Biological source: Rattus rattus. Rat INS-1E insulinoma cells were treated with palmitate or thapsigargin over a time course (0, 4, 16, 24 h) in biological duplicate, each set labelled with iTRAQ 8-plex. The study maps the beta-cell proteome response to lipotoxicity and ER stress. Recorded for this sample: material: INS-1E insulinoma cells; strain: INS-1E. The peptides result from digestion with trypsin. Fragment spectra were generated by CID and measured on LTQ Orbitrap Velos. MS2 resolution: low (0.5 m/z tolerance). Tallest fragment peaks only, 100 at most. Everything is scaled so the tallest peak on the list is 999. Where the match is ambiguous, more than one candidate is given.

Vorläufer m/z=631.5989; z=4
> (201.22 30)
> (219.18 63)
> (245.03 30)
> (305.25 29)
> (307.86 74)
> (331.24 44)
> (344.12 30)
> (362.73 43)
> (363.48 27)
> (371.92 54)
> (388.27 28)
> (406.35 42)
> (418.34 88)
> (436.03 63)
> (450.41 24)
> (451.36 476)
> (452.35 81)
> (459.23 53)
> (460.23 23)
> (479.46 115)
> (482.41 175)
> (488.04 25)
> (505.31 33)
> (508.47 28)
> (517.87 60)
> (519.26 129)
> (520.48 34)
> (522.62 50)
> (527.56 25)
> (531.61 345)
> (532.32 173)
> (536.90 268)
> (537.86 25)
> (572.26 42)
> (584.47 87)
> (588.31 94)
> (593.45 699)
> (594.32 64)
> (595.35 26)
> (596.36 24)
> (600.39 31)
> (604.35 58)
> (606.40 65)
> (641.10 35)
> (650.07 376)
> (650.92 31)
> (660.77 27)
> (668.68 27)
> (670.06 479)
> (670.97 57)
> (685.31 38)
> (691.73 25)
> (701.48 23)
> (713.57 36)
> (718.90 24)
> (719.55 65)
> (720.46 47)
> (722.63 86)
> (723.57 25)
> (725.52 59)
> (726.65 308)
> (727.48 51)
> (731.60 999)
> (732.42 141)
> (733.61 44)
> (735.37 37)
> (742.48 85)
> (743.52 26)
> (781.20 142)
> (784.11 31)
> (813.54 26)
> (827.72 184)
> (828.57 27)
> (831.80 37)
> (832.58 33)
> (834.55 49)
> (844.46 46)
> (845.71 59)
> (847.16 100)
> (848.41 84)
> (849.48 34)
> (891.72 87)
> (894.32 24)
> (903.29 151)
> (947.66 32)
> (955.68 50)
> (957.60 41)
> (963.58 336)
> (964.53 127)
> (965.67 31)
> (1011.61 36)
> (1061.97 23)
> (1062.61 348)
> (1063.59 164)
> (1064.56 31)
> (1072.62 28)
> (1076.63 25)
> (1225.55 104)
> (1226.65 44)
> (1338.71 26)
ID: [+304.2054]-TLSLDEVYLIDSGAQYK[+304.2054]
Certainty: 0.99
Modifications: an iTRAQ 8-plex tag on the N-terminus and an iTRAQ 8-plex tag on K17
Calculated monoisotopic mass: 2522.3729 Da
Precursor mass error: -2.6 ppm
Matched intensity: 68%
Bonds covered: 15 of 16
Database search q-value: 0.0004
Peak annotations:
ion	m/z
y1	451.36
y3	742.48
y4	813.54
y6	957.60
y6^2	479.46
y7	1072.62
y7^2	536.90
y8^2	593.45
y9^2	650.07
y10^2	731.60
y11^2	781.20
y13^2	903.29
b1	406.35
b2	519.26
b3	606.40
b4	719.55
b5	834.55
b6	963.58
b6^2	482.41
b7	1062.61
b8	1225.55
b9	1338.71
b9^2	670.06
b10^2	726.65
b12^2	827.72
b14^2	891.72
y8-H2O^2	584.47
y10-H2O^2	722.63
b3-H2O	588.31
b4-H2O	701.48
b13-H2O^2	847.16
y1 iso1	452.35
y3 iso1	743.52
b6 iso1	964.53
b7 iso1	1063.59
b8 iso1	1226.65